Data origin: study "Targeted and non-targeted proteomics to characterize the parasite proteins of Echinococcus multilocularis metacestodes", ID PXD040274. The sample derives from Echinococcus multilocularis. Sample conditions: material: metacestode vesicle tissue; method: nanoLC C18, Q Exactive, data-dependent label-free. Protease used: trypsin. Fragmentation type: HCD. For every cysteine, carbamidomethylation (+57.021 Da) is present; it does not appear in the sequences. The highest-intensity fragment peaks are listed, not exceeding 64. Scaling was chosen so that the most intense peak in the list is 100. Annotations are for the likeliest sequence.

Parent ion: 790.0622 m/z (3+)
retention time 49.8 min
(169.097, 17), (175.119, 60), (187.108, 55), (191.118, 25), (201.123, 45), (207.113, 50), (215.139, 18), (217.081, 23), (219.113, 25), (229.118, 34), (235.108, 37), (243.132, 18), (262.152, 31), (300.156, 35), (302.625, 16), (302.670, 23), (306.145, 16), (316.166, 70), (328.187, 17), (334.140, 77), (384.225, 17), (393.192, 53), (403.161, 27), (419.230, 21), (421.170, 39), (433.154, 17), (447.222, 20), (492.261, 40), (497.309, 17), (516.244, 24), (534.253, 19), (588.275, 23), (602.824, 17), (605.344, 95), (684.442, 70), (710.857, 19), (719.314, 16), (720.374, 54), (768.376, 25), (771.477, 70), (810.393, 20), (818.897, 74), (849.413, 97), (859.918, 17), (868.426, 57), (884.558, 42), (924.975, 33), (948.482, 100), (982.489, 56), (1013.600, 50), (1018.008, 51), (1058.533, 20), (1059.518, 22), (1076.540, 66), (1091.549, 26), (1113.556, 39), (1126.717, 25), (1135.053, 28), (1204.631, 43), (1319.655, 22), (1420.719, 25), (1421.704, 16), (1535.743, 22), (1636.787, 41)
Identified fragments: 948.48: b9, 849.41: y7, 605.34: y5, 334.14: internal-FAD, 818.90: y14²⁺, 316.17: b3-H2O, 1076.54: y9, 175.12: y1, 868.43: y15²⁺, 982.49: y17²⁺, 187.11: b2, 720.37: y6, 393.19: y3, 1018.01: y18²⁺, 207.11: internal-SF-CO, 201.12: internal-VT, 1204.63: y10, 1636.79: y14, 492.26: y4, 421.17: internal-SFAD, 235.11: internal-SF, 300.16: internal-ADL, 229.12: internal-DL, 924.98: y16²⁺, 262.15: y2, 1135.05: y20²⁺, 1091.55: y19²⁺, 191.12: internal-FA-CO, 219.11: internal-FA, 768.38: y13²⁺, 217.08: internal-TD, 1535.74: y13, 1319.66: y11, 1059.52: y9-NH3, 810.39: y14-NH3²⁺, 1058.53: y9-H2O, 447.22: internal-FADL, 710.86: b13²⁺, 602.82: y10²⁺, 859.92: y15-NH3²⁺, 328.19: internal-DLV, 433.15: internal-TDTD, 169.10: b2-H2O, 306.15: internal-SFA
ID: VSFADLVTDTDKQVEDLVMSR
Conf.: 0.99
Modifications: none | Calculated mass: 2367.1628 Da | Cleavages seen: 20 of 20 | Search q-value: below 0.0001 | Protein: Inositol-1-monophosphatase (EmuJ_000451900, A0A068XYG1) | Taxon: Echinococcus multilocularis | Neutral mass: 2367.165 Da | Order not shown by the fragments: none